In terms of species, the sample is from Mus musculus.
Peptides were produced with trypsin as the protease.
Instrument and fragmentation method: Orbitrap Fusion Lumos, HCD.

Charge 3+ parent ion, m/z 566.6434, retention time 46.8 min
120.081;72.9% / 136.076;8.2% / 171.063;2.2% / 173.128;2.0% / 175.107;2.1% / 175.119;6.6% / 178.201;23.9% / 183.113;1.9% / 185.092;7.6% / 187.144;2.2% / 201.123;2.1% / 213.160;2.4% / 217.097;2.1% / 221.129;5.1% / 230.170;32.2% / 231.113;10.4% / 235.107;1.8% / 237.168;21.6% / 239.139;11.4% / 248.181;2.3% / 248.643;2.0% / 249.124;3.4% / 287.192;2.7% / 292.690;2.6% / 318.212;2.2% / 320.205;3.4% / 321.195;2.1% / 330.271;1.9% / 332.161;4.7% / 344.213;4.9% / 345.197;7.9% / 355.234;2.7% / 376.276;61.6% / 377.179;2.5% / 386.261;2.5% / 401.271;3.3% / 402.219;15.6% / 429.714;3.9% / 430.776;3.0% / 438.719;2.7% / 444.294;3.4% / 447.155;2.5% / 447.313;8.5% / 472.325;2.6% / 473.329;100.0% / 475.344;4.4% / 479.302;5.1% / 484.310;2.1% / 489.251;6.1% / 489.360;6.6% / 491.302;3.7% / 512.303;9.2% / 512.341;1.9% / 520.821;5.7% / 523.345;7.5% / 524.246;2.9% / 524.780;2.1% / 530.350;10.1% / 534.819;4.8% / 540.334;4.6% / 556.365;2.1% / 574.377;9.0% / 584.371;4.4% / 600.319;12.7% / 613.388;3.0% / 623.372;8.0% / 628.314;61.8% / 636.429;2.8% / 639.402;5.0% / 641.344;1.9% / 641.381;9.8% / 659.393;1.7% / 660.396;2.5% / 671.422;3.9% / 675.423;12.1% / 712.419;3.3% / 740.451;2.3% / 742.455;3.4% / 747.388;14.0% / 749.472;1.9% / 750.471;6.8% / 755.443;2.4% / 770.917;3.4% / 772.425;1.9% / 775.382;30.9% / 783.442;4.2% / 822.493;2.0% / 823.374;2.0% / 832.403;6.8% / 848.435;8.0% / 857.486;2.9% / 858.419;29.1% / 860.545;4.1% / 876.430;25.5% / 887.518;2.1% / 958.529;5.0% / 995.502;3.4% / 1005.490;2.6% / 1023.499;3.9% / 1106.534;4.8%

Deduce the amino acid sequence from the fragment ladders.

The precursor at m/z 566.6434, charge 3+, has a neutral mass of 1696.908 Da.

Series: y; read from: C-terminus; start: water plus a proton (19.018):
y1 376.276: +357.258 = K(+229.16)
y2 473.329: +97.053 = P
y3 574.377: +101.048 = T
y4 675.423: +101.046 = T
y5 822.493: +147.070 = F
Intact peptide (MH+) less the final y ion: 875.42 = a gap, not read here

Series: b; read from: N-terminus; start: a proton (1.007):
b1 345.197: +344.190 = D with the terminal +229.16
b2 402.219: +57.022 = G
b4 628.314: +226.095 = a gap that fits E + P (order open)
b5 775.382: +147.068 = F
b6 876.430: +101.048 = T
b7 1023.499: +147.069 = F

From these steps alone: [TMT6plex]-DG(226.095 Da)FTFTTPK[TMT6plex].

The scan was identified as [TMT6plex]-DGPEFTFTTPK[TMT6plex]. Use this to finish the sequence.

226.095: PE, 226.095 by calculation
Calculated mass 1696.908 Da; observed 1696.908 Da.

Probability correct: 99%
Peak assignments:
120.081: imm F
221.129: int. FT-CO
230.170: cleaved tag
231.113: int. FT-H2O
237.168: y2 2+
249.124: int. FT
345.197: b1
376.276: y1
402.219: b2
473.329: y2
556.365: y3-H2O
574.377: y3
600.319: a4
628.314: b4
675.423: y4
747.388: a5
775.382: b5
822.493: y5
848.435: a6
858.419: b6-H2O
876.430: b6
995.502: a7
1005.490: b7-H2O
1023.499: b7
1106.534: b8-H2O
Probably co-isolated: [TMT6plex]-GGPVTVTDANLVLGR [z=3] - y1 175.119, b2 344.213, y4 444.294, b4 540.334, b5 641.381, y6 671.422, b6 740.451, y7 742.455, y8 857.486, y9 958.529